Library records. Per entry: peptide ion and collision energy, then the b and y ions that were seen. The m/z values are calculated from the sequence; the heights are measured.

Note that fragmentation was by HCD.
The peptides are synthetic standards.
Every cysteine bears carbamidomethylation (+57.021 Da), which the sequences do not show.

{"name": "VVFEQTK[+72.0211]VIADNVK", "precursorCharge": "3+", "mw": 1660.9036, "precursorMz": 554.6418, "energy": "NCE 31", "peaks": [
  {"mz": 147.113, "intensity": 12, "ann": "y1+"},
  {"mz": 199.144, "intensity": 43, "ann": "b2+"},
  {"mz": 238.129, "intensity": 1, "ann": "y4++"},
  {"mz": 246.181, "intensity": 10, "ann": "y2+"},
  {"mz": 330.190, "intensity": 9, "ann": "y6++"},
  {"mz": 346.213, "intensity": 5, "ann": "b3+"},
  {"mz": 360.224, "intensity": 20, "ann": "y3+"},
  {"mz": 452.742, "intensity": 4, "ann": "b7++"},
  {"mz": 475.251, "intensity": 34, "ann": "y4+"},
  {"mz": 475.255, "intensity": 34, "ann": "b4+"},
  {"mz": 479.782, "intensity": 2, "ann": "y8++"},
  {"mz": 530.306, "intensity": 2, "ann": "y9++"},
  {"mz": 546.288, "intensity": 87, "ann": "y5+"},
  {"mz": 558.819, "intensity": 2, "ann": "b9++"},
  {"mz": 594.335, "intensity": 1, "ann": "y10++"},
  {"mz": 594.337, "intensity": 1, "ann": "b10++"},
  {"mz": 603.314, "intensity": 16, "ann": "b5+"},
  {"mz": 658.856, "intensity": 1, "ann": "y11++"},
  {"mz": 659.372, "intensity": 100, "ann": "y6+"},
  {"mz": 704.361, "intensity": 22, "ann": "b6+"},
  {"mz": 758.441, "intensity": 61, "ann": "y7+"},
  {"mz": 904.477, "intensity": 6, "ann": "b7+"},
  {"mz": 958.557, "intensity": 15, "ann": "y8+"},
  {"mz": 1003.546, "intensity": 1, "ann": "b8+"},
  {"mz": 1059.604, "intensity": 8, "ann": "y9+"},
  {"mz": 1187.663, "intensity": 5, "ann": "y10+"},
  {"mz": 1187.667, "intensity": 5, "ann": "b10+"}
]}

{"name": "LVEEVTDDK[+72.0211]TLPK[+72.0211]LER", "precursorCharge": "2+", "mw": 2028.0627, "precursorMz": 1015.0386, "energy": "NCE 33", "peaks": [
  {"mz": 175.119, "intensity": 21, "ann": "y1+"},
  {"mz": 213.160, "intensity": 30, "ann": "b2+"},
  {"mz": 304.162, "intensity": 8, "ann": "y2+"},
  {"mz": 342.202, "intensity": 17, "ann": "b3+"},
  {"mz": 417.246, "intensity": 9, "ann": "y3+"},
  {"mz": 471.245, "intensity": 31, "ann": "b4+"},
  {"mz": 570.313, "intensity": 4, "ann": "b5+"},
  {"mz": 671.361, "intensity": 5, "ann": "b6+"},
  {"mz": 714.414, "intensity": 100, "ann": "y5+"},
  {"mz": 827.499, "intensity": 30, "ann": "y6+"},
  {"mz": 901.415, "intensity": 3, "ann": "b8+"},
  {"mz": 928.546, "intensity": 38, "ann": "y7+"},
  {"mz": 1128.662, "intensity": 25, "ann": "y8+"},
  {"mz": 1243.689, "intensity": 29, "ann": "y9+"},
  {"mz": 1358.716, "intensity": 31, "ann": "y10+"},
  {"mz": 1459.764, "intensity": 76, "ann": "y11+"},
  {"mz": 1558.832, "intensity": 20, "ann": "y12+"},
  {"mz": 1687.875, "intensity": 7, "ann": "y13+"},
  {"mz": 1816.917, "intensity": 4, "ann": "y14+"}
]}

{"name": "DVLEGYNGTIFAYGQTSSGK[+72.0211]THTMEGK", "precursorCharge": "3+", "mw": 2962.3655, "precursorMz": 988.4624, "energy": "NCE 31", "peaks": [
  {"mz": 147.113, "intensity": 5, "ann": "y1+"},
  {"mz": 204.134, "intensity": 14, "ann": "y2+"},
  {"mz": 215.103, "intensity": 100, "ann": "b2+"},
  {"mz": 283.136, "intensity": 1, "ann": "y5++"},
  {"mz": 328.187, "intensity": 30, "ann": "b3+"},
  {"mz": 333.177, "intensity": 15, "ann": "y3+"},
  {"mz": 457.229, "intensity": 8, "ann": "b4+"},
  {"mz": 464.217, "intensity": 16, "ann": "y4+"},
  {"mz": 502.247, "intensity": 1, "ann": "y8++"},
  {"mz": 514.251, "intensity": 6, "ann": "b5+"},
  {"mz": 530.758, "intensity": 2, "ann": "y9++"},
  {"mz": 565.265, "intensity": 14, "ann": "y5+"},
  {"mz": 574.274, "intensity": 4, "ann": "y10++"},
  {"mz": 617.790, "intensity": 3, "ann": "y11++"},
  {"mz": 668.314, "intensity": 5, "ann": "y12++"},
  {"mz": 677.314, "intensity": 2, "ann": "b6+"},
  {"mz": 702.324, "intensity": 9, "ann": "y6+"},
  {"mz": 732.343, "intensity": 3, "ann": "y13++"},
  {"mz": 760.854, "intensity": 4, "ann": "y14++"},
  {"mz": 791.357, "intensity": 1, "ann": "b7+"},
  {"mz": 803.372, "intensity": 10, "ann": "y7+"},
  {"mz": 842.386, "intensity": 12, "ann": "y15++"},
  {"mz": 848.378, "intensity": 3, "ann": "b8+"},
  {"mz": 877.904, "intensity": 7, "ann": "y16++"},
  {"mz": 949.426, "intensity": 2, "ann": "b9+"},
  {"mz": 951.439, "intensity": 21, "ann": "y17++"},
  {"mz": 1003.488, "intensity": 3, "ann": "y8+"},
  {"mz": 1007.981, "intensity": 2, "ann": "y18++"},
  {"mz": 1058.504, "intensity": 1, "ann": "y19++"},
  {"mz": 1060.509, "intensity": 8, "ann": "y9+"},
  {"mz": 1062.510, "intensity": 1, "ann": "b10+"},
  {"mz": 1087.015, "intensity": 10, "ann": "y20++"},
  {"mz": 1131.532, "intensity": 1, "ann": "b21++"},
  {"mz": 1144.037, "intensity": 8, "ann": "y21++"},
  {"mz": 1147.541, "intensity": 9, "ann": "y10+"},
  {"mz": 1209.579, "intensity": 1, "ann": "b11+"},
  {"mz": 1225.568, "intensity": 2, "ann": "y22++"},
  {"mz": 1234.573, "intensity": 8, "ann": "y11+"},
  {"mz": 1254.079, "intensity": 7, "ann": "y23++"},
  {"mz": 1318.600, "intensity": 9, "ann": "y24++"},
  {"mz": 1335.621, "intensity": 8, "ann": "y12+"},
  {"mz": 1375.142, "intensity": 1, "ann": "y25++"},
  {"mz": 1463.679, "intensity": 5, "ann": "y13+"},
  {"mz": 1520.701, "intensity": 19, "ann": "y14+"},
  {"mz": 1683.764, "intensity": 17, "ann": "y15+"},
  {"mz": 1754.801, "intensity": 6, "ann": "y16+"},
  {"mz": 1901.870, "intensity": 6, "ann": "y17+"},
  {"mz": 1903.871, "intensity": 1, "ann": "b18+"}
]}